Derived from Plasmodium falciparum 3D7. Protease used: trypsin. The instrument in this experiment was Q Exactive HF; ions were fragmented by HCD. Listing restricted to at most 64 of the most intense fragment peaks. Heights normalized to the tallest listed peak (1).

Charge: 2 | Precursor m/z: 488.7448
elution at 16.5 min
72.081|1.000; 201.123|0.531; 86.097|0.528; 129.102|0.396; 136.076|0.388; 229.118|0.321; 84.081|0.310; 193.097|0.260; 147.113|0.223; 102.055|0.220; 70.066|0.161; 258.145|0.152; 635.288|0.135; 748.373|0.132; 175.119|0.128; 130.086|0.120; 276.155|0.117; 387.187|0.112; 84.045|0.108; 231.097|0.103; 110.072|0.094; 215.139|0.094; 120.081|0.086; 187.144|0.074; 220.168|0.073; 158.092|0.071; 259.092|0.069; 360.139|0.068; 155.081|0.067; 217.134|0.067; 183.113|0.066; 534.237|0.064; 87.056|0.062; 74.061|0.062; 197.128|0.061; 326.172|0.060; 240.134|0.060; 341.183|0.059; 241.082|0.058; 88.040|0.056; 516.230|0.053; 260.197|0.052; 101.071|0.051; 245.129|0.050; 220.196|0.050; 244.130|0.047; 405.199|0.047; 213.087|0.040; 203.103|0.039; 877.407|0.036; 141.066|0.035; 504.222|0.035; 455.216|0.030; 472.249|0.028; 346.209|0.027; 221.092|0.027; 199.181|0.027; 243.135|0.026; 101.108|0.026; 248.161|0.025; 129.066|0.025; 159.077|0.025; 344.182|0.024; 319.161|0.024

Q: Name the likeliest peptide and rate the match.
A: VELTEEEK - 0.99

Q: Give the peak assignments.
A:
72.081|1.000 immonium V; 201.123|0.531 a_2; 86.097|0.528 immonium L/I; 129.102|0.396 y_1-H2O; 136.076|0.388 ?; 229.118|0.321 b_2; 84.081|0.310 immonium K-NH3; 193.097|0.260 ?; 147.113|0.223 y_1; 102.055|0.220 immonium E; 70.066|0.161 ?; 258.145|0.152 y_2-H2O; 635.288|0.135 y_5; 748.373|0.132 y_6; 175.119|0.128 ?; 130.086|0.120 y_1-NH3; 276.155|0.117 y_2; 387.187|0.112 y_3-H2O; 84.045|0.108 immonium E-H2O; 231.097|0.103 internal-TE; 110.072|0.094 ?; 215.139|0.094 internal-LT; 120.081|0.086 ?; 187.144|0.074 internal-LT-CO; 220.168|0.073 ?; 158.092|0.071 ?; 259.092|0.069 internal-EE; 360.139|0.068 internal-TEE; 155.081|0.067 ?; 217.134|0.067 ?; 183.113|0.066 ?; 534.237|0.064 y_4; 87.056|0.062 ?; 74.061|0.062 immonium T; 197.128|0.061 internal-LT-H2O; 326.172|0.060 internal-ELT-H2O; 240.134|0.060 ?; 341.183|0.059 ?; 241.082|0.058 internal-EE-H2O; 88.040|0.056 ?; 516.230|0.053 y_4-H2O; 260.197|0.052 ?; 101.071|0.051 ?; 245.129|0.050 ?; 220.196|0.050 ?; 244.130|0.047 ?; 405.199|0.047 y_3; 213.087|0.040 internal-TE-H2O; 203.103|0.039 internal-TE-CO; 877.407|0.036 y_7; 141.066|0.035 ?; 504.222|0.035 ?; 455.216|0.030 ?; 472.249|0.028 ?; 346.209|0.027 ?; 221.092|0.027 ?; 199.181|0.027 ?; 243.135|0.026 internal-EL; 101.108|0.026 immonium K; 248.161|0.025 ?; 129.066|0.025 ?; 159.077|0.025 ?; 344.182|0.024 internal-ELT; 319.161|0.024 ?

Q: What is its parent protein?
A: 60S ribosomal protein L14, putative (PF3D7_1431700, Q8ILE8), residues 4 to 11.

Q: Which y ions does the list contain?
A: y1, y2, y3, y4, y5, y6 and y7.

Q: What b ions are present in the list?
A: b2.